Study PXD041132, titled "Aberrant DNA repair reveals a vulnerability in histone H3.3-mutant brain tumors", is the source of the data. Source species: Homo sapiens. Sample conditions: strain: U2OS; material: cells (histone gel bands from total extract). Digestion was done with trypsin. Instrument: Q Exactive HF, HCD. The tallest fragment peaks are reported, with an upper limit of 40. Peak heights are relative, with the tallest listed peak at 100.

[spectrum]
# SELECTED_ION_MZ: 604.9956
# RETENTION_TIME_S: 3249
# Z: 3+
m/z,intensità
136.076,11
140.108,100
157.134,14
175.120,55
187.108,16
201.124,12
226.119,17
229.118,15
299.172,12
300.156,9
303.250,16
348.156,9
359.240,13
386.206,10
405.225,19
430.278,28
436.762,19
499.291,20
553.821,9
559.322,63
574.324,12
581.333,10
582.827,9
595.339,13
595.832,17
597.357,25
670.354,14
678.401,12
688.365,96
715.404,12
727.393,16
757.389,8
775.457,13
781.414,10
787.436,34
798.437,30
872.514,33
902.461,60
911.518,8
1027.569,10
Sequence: LSNK(prop)VEAIDVEEAK(prop)R (confidence 90%)
Modified residues: propionylation on K4 and propionylation on K14
Precursor mass error: +1.1 ppm
Share of listed intensity explained: 57%
Cleavages seen: 11 of 14
Protein match: DNA replication licensing factor MCM4 (MCM4, P33991)
Protein positions: 749-763
Order taken from the database: L1-S2, N3-K4, V5-E6
Ion assignments: y(1) 175.120 | b(2) 201.124 | internal VE 229.118 | internal NK(prop) 299.172 | internal VEA 300.156 | y(2) 359.240 | internal SNK(prop) 386.206 | y(3) 430.278 | b(4) 499.291 | y(4) 559.322 | b(5)-NH3 581.333 | y(5)-H2O 670.354 | y(5) 688.365 | b(6) 727.393 | b(7)-NH3 781.414 | y(6) 787.436 | b(7) 798.437 | y(7) 902.461 | b(8) 911.518